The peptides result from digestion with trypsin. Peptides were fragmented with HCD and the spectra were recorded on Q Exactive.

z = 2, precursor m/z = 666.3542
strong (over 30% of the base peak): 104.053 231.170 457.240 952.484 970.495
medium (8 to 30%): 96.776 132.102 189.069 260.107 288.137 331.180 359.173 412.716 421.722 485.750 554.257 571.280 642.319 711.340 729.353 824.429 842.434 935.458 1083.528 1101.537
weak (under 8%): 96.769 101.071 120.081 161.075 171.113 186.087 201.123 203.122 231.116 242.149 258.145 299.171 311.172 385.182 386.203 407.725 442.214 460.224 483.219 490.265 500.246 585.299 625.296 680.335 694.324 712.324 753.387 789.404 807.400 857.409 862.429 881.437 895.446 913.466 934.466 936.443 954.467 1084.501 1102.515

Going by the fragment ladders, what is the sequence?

From precursor m/z 666.3542 and charge 2+, the neutral mass comes to 1330.694 Da.

Reading from the C-terminal end, the y series starts at water plus a proton (19.018):
y1 132.102: +113.084 = L/I
y2 231.170: +99.068 = V
y? 490.265: +259.095 = possibly C(+57.02) + V, or M + Q (order not shown)
Interval from the last y ion to the full peptide (MH+): 841.44 = an unread stretch

b series | from N-terminus | start H+ (1.007):
b? 258.145: +257.138 = possibly E + K, or R + T (order not shown)
b? 386.203: +128.058 = Q
b? 500.246: +114.043 = N
b? 571.280: +71.034 = A
b? 642.319: +71.039 = A
b? 729.353: +87.034 = S
b? 842.434: +113.081 = L/I
b? 913.466: +71.032 = A
b? 970.495: +57.029 = G
b? 1101.537: +131.042 = M
The whole peptide (MH+ - H2O) lies 212.15 above the last b ion, matching possibly L/I + V (order not shown)

These steps get as far as [gap 257.138]QNAASLAGMVL, leaving the gaps open. L is written for L/I.

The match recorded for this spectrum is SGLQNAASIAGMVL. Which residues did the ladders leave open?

257.138 = SGL (calculated 257.138)
Peptide mass: 1330.691 Da (calculated).

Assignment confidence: confident
Fragment matches:
ion	m/z
Imm-M	104.05
y2	231.17
b11	970.50
b11-H2O	952.48
int(AGMV)	359.17
b8	729.35
int(AGM)	260.11
b7	642.32
b9-H2O	824.43
int(GM)	189.07
b6	571.28
b12-H2O	1083.53
b6-NH3	554.26
b8-H2O	711.34
y1	132.10
b9	842.43
b12	1101.54
int(GMV)	288.14
b3	258.15
b7-NH3	625.30
int(LQ)	242.15
int(MV-CO)	203.12
b5-NH3	483.22
b10	913.47
b4	386.20
b12-NH3	1084.50
int(MV)	231.12
b8-NH3	712.32
int(NA)	186.09
b5	500.25
int(SI)	201.12
int(QNAA)	385.18
int(GLQ)	299.17
Imm-Q	101.07
y5	490.27
int(GM-CO)	161.08
int(GL)	171.11